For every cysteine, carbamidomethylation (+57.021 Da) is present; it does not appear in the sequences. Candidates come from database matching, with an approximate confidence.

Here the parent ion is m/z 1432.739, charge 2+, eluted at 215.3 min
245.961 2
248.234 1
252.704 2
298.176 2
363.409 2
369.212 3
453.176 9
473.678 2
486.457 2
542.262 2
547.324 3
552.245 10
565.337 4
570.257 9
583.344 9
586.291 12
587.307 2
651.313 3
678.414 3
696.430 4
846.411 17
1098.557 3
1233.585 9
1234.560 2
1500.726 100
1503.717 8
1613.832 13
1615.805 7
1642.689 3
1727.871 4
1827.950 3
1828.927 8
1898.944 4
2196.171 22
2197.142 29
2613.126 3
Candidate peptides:
1. VSYYGVPSLATLIPGIQQMPYPQGER - highly likely, 90%
Calculated monoisotopic mass: 2863.4579 Da | Backbone bonds with an ion: 9 of 25 | Order taken from the database: V1-G5, P7-L9, T11-L12, P14-I16, Q17-M19, P20-Y21, P22-R26
What each peak is: 298.176 [internal-PSL], 369.212 [internal-PSLA], 542.262 [a5], 552.245 [b5-H2O], 570.257 [b5], 583.344 [internal-PSLATL], 586.291 [y5], 651.313 [b6-H2O], 846.411 [y7], 1098.557 [y20++], 1233.585 [y10], 1500.726 [y13], 1613.832 [y14], 1827.950 [y16], 1898.944 [y17], 2196.171 [y20]

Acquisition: Sample species: Homo sapiens. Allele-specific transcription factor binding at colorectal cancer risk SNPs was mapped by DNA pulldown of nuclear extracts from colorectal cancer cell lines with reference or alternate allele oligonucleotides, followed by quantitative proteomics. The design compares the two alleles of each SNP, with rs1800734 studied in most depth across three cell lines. Experimental condition: strain: LoVo. Proteins were subjected to digestion with trypsin. Ions fragmented via HCD.